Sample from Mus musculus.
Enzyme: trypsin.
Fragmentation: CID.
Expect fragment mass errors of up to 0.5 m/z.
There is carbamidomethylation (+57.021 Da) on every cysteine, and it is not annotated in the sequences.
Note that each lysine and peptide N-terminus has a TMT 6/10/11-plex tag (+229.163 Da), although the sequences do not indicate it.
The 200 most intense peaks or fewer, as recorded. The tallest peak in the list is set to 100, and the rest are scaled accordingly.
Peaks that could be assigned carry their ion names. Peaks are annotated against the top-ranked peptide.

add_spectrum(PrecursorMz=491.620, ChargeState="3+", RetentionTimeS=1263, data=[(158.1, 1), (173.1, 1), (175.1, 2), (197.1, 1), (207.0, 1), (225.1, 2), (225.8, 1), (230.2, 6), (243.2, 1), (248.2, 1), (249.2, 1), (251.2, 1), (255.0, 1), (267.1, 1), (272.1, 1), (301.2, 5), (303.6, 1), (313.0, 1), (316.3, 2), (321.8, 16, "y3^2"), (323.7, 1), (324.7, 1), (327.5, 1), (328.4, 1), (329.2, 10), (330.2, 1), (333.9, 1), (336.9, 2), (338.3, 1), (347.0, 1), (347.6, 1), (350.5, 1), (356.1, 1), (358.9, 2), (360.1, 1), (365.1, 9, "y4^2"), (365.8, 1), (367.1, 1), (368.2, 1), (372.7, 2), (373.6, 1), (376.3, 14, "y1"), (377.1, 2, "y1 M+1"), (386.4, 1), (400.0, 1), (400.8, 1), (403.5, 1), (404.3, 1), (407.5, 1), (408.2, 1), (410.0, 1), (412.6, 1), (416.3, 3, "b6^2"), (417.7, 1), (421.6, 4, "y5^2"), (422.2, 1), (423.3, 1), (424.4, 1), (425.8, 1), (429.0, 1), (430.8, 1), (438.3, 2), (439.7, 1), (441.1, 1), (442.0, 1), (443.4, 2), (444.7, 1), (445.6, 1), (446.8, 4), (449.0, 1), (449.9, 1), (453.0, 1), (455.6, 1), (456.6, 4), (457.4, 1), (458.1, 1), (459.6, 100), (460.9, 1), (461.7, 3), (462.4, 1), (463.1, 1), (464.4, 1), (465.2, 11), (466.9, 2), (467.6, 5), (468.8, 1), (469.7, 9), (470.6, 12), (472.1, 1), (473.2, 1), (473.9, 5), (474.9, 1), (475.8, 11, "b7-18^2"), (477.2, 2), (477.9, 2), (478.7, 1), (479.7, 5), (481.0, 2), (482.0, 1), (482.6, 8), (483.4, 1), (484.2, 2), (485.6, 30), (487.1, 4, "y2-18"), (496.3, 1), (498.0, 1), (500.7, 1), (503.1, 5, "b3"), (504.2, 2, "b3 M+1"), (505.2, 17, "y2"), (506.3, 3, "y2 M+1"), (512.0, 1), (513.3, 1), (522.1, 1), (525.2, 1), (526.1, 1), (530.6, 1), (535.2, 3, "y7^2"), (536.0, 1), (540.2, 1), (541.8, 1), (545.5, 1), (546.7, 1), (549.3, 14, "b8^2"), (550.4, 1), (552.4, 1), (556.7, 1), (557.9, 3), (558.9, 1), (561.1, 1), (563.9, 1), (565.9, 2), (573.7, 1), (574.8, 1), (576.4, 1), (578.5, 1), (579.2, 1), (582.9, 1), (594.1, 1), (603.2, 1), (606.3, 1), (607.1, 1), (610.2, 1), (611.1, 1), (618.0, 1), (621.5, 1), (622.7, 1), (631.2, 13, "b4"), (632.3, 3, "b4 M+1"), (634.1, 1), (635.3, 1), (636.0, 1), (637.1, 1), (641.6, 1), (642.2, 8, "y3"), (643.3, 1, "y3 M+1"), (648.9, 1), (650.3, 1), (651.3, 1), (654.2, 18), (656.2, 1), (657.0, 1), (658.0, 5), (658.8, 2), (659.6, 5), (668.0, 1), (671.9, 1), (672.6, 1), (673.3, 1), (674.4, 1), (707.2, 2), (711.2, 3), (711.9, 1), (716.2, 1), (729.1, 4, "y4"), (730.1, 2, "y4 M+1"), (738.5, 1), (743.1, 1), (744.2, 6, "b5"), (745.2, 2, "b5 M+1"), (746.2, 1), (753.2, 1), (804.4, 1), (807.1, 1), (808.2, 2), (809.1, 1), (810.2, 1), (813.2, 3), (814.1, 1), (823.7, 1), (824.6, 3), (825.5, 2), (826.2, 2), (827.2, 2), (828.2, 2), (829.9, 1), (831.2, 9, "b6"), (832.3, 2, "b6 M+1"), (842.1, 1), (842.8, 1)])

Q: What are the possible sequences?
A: SSVQISHEK [0.99]